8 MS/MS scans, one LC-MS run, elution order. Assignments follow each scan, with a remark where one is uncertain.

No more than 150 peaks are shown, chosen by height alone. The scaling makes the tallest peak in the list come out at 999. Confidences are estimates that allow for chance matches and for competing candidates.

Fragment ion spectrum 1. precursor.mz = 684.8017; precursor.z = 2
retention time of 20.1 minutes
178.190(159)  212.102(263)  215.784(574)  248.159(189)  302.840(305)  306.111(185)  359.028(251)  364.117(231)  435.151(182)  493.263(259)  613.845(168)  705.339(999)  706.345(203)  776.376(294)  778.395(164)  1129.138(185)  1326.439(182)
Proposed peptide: ASASM[+15.9949]EAPDSASTK (0.90)
Theoretical neutral mass: 1367.5875 Da; Matched intensity: 59%; Bonds covered: 4 of 13
Marked peaks: b3-H2O (212.102) | y2 (248.159) | internal ASM[+15.9949] (306.111) | internal SM[+15.9949]E (364.117) | internal ASM[+15.9949]E (435.151) | y5 (493.263) | y7 (705.339) | y7 13C (706.345) | y8 (776.376)

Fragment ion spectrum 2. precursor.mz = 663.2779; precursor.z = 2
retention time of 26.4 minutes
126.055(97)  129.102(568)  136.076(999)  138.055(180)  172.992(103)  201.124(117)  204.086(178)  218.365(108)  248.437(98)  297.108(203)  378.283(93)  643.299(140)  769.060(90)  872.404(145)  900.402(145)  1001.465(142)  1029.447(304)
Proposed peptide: ELREDEGAEYD (0.80)
Marked peaks: imm. Y (136.076) | y2 (297.108) | b5 (643.299) | b8 (900.402) | b9 (1029.447)

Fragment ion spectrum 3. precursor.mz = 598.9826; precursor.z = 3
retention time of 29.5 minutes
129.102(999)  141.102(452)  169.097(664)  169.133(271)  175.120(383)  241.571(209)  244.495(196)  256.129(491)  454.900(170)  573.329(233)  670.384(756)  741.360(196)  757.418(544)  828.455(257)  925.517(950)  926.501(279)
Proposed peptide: EAKSQASPAPASPVVAER (0.90)
Theoretical neutral mass: 1793.9272 Da; Matched intensity: 67%; Bonds covered: 6 of 17
Marked peaks: internal PA-CO (141.102) | internal PA (169.097) | y1 (175.120) | internal ASP (256.129) | y5 (573.329) | y6 (670.384) | y7 (757.418) | y8 (828.455) | y9 (925.517)

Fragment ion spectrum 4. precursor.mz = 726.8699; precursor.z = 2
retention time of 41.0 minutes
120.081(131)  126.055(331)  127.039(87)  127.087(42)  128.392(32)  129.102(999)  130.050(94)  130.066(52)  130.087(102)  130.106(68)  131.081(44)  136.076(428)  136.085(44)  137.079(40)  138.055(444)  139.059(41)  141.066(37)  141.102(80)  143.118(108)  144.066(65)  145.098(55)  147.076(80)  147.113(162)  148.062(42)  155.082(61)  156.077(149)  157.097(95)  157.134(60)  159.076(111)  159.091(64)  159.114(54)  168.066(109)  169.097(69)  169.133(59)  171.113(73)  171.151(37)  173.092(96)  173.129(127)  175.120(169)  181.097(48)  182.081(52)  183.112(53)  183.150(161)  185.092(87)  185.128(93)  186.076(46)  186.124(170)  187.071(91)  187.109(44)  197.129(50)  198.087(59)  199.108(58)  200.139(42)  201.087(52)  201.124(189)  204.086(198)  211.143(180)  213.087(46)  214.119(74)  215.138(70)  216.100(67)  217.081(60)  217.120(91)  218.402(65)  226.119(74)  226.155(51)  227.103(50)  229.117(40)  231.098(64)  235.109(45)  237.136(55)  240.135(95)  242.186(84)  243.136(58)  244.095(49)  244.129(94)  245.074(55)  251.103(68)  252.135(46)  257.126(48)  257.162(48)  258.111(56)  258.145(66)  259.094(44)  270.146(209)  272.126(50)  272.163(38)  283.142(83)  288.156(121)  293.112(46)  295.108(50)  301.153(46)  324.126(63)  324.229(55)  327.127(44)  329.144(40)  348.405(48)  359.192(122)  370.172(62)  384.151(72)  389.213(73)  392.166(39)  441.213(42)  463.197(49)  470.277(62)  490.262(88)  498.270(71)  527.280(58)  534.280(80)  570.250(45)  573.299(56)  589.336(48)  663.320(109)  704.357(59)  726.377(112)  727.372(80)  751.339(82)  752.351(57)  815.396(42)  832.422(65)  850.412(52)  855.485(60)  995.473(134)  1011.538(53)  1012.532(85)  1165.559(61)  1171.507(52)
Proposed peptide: SSIAVYQDVTGNAK (0.98)
Theoretical neutral mass: 1451.7256 Da; Matched intensity: 27%; Bonds covered: 9 of 13; From protein: Ketol-acid reductoisomerase, mitochondrial (ALT_1360, A0AAN4T7T9); Residues: 215-228
Marked peaks: y1-H2O (129.102) | y1-NH3 (130.087) | imm. Y (136.076) | imm. Y 13C (137.079) | a2 (147.076) | y1 (147.113) | y2-H2O (200.139) | y2-NH3 (201.124) | b3-H2O (270.146) | b3 (288.156) | b4 (359.192) | y4 (389.213) | y5 (490.262) | y6 (589.336) | y7 (704.357) | y8-NH3 (815.396) | y8 (832.422) | y9 (995.473)

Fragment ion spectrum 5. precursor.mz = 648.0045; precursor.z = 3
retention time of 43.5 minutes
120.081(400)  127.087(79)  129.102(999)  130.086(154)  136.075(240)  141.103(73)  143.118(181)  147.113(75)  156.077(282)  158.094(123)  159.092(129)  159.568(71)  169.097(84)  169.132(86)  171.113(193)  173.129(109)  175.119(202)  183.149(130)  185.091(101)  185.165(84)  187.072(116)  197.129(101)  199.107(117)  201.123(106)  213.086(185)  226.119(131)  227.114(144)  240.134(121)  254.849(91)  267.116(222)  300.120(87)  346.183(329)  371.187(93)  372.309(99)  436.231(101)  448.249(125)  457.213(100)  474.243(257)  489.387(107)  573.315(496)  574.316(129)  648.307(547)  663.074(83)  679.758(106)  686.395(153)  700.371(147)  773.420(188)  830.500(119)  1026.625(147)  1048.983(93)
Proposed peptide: TPDSVIKDAQNSIVQGGGR (0.90)
Theoretical neutral mass: 1940.9916 Da; Matched intensity: 28%; Bonds covered: 7 of 18
Marked peaks: y1-NH3 (158.094) | a2 (171.113) | y1 (175.119) | b2 (199.107) | internal PDS (300.120) | y4 (346.183) | y5-NH3 (457.213) | y5 (474.243) | y6 (573.315) | y6 13C (574.316) | y7 (686.395) | y8 (773.420)

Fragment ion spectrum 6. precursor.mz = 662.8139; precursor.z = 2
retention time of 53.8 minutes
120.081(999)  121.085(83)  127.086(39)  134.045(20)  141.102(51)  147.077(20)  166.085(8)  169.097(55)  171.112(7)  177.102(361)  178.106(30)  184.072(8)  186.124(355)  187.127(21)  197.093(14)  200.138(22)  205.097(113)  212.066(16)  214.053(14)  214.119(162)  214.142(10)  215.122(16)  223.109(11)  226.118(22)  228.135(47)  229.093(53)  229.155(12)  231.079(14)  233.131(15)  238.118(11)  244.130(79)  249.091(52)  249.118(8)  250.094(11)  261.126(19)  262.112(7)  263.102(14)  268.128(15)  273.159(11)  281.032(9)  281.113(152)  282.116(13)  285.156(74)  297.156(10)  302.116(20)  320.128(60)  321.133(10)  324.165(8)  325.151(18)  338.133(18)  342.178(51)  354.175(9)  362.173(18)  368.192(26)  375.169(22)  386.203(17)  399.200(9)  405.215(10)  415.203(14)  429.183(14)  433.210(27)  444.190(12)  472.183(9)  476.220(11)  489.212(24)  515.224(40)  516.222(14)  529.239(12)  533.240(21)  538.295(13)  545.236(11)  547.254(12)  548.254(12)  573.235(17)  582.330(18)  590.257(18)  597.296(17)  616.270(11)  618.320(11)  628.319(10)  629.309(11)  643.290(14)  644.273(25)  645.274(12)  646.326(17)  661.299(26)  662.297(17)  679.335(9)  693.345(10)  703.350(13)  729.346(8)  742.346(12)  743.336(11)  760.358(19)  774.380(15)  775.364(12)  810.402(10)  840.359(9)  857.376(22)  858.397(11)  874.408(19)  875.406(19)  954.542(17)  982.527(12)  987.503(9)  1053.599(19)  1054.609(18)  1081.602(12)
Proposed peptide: NVATM[+15.9949]INNLGFD (0.99)
Theoretical neutral mass: 1323.6129 Da; Matched intensity: 77%; Bonds covered: 9 of 11
Marked peaks: imm. F (120.081) | imm. F 13C (121.085) | y1 (134.045) | internal VA (171.112) | internal GF-CO (177.102) | internal GF-CO 13C (178.106) | a2 (186.124) | a2 13C (187.127) | b2-NH3 (197.093) | internal IN-CO (200.138) | internal GF (205.097) | b2 (214.119) | b2 13C (215.122) | internal IN (228.135) | internal NN (229.093) | internal TM[+15.9949]-H2O (231.079) | internal M[+15.9949]I-CO (233.131) | internal TM[+15.9949] (249.091) | internal TM[+15.9949] 13C (250.094) | internal M[+15.9949]I (261.126) | y2-H2O (263.102) | b3-NH3 (268.128) | y2 (281.113) | y2 13C (282.116) | b3 (285.156) | internal ATM[+15.9949]-H2O (302.116) | internal ATM[+15.9949] (320.128) | internal ATM[+15.9949] 13C (321.133) | y3 (338.133) | internal INN (342.178) | internal TM[+15.9949]I (362.173) | b4-H2O (368.192) | internal M[+15.9949]IN (375.169) | b4 (386.203) | internal NNLG (399.200) | y4-H2O (433.210) | internal TM[+15.9949]IN (476.220) | internal M[+15.9949]INN (489.212) | b5-H2O (515.224) | b5-H2O 13C (516.222) | b5 (533.240) | y5-H2O (547.254) | b6 (646.326) | b7-NH3 (743.336) | y7-H2O (774.380) | y7-NH3 (775.364) | b8-NH3 (857.376) | b8 (874.408) | b8 13C (875.406)

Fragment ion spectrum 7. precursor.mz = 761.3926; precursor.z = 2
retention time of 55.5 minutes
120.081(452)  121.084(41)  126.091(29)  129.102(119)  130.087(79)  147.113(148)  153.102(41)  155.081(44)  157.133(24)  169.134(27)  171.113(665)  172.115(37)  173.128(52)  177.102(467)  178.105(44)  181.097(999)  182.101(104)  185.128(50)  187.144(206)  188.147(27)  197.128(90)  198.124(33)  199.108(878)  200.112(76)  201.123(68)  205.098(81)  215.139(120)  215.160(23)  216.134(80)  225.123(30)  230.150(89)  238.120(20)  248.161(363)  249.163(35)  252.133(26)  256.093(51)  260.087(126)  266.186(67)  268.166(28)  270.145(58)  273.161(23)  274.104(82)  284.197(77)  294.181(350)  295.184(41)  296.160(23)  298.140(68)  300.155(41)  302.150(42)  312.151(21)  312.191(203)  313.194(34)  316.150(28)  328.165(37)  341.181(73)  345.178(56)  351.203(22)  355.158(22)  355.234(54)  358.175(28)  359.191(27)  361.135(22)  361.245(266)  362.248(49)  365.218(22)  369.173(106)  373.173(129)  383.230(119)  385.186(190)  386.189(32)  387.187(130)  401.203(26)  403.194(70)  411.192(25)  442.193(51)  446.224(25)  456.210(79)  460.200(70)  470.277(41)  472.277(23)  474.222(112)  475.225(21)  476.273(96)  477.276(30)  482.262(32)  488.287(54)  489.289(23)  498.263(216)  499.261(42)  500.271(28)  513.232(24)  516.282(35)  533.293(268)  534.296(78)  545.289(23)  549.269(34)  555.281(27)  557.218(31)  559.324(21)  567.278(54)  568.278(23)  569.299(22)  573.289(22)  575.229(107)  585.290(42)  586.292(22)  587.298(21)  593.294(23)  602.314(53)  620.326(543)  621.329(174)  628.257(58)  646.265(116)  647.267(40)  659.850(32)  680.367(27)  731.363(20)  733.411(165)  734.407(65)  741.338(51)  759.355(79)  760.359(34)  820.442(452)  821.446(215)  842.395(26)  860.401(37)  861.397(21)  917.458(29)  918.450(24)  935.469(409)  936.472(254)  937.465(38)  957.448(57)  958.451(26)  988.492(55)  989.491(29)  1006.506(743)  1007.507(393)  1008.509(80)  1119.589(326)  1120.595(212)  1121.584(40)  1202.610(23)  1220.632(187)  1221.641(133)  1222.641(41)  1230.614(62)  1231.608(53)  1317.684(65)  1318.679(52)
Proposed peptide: GFPTIADSISGDITK (0.99)
Theoretical neutral mass: 1520.7722 Da; Matched intensity: 80%; Bonds covered: 13 of 14; From protein: Uncharacterized protein (IFM60648_03869, A0ABQ1A479); Residues: 85-99
Marked peaks: imm. F (120.081) | imm. F 13C (121.084) | y1-H2O (129.102) | y1-NH3 (130.087) | y1 (147.113) | internal IA-CO (157.133) | internal PT-CO (171.113) | internal PT-CO 13C (172.115) | internal SI-CO (173.128) | a2 (177.102) | a2 13C (178.105) | internal PT-H2O (181.097) | internal PT-H2O 13C (182.101) | internal IA (185.128) | internal TI-CO (187.144) | internal TI-CO 13C (188.147) | internal TI-H2O (197.128) | internal PT (199.108) | internal PT 13C (200.112) | internal SI (201.123) | b2 (205.098) | internal TI (215.139) | y2-H2O (230.150) | y2 (248.161) | y2 13C (249.163) | internal ADS-H2O (256.093) | internal SGD (260.087) | internal ADS (274.104) | internal PTI-H2O (294.181) | internal PTI-H2O 13C (295.184) | internal DSI-H2O (298.140) | internal IAD (300.155) | b3 (302.150) | internal PTI (312.191) | internal PTI 13C (313.194) | internal DSI (316.150) | internal SISG (345.178) | y3 (361.245) | y3 13C (362.248) | internal ISGD (373.173) | internal PTIA (383.230) | b4-H2O (385.186) | b4-H2O 13C (386.189) | internal IADS (387.187) | internal TIAD (401.203) | b4 (403.194) | y4 (476.273) | y4 13C (477.276) | a5 (488.287) | a5 13C (489.289) | b5 (516.282) | y5 (533.293) | y5 13C (534.296) | internal PTIADS (585.290) | internal PTIADS 13C (586.292) | y6-H2O (602.314) | y6 (620.326) | y6 13C (621.329) | y7 (733.411) | y8 (820.442) | y8 13C (821.446) | y9-H2O (917.458) | y9 (935.469) | y9 13C (936.472) | y10-H2O (988.492) | y10-H2O 13C (989.491) | y10 (1006.506) | y10 13C (1007.507) | y10 13C2 (1008.509) | y11 (1119.589) | y11 13C (1120.595) | y12 (1220.632) | y12 13C (1221.641) | y12 13C2 (1222.641) | y13 (1317.684) | y13 13C (1318.679)

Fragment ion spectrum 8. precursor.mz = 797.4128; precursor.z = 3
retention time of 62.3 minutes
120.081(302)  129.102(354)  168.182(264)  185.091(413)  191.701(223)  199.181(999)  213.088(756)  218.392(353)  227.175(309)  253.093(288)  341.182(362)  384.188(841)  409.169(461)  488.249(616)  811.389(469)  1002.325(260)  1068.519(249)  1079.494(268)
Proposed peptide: IIPDPDKFPEGISGLADQIHDL (0.60)
Marked peaks: imm. F (120.081) | internal PD-CO (185.091) | a2 (199.181) | internal PD (213.088) | b2 (227.175) | internal HD (253.093) | internal PDK (341.182) | y3 (384.188) | internal PDKF (488.249) | y7 (811.389) | y10 (1068.519)

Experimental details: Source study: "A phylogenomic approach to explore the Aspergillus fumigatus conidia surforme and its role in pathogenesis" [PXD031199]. Trypsin shaving of 1e9 conidia for 5 min at 37 C, filtered, acidified, dried; nanoLC (C18, 90 min gradient) on Q Exactive HF, Top15 DDA, positive mode. The sample: material: conidial surface peptides (trypsin shaving); medium: potato dextrose agar. Protease for the digest: trypsin. Measurements were performed with Q Exactive HF as the instrument.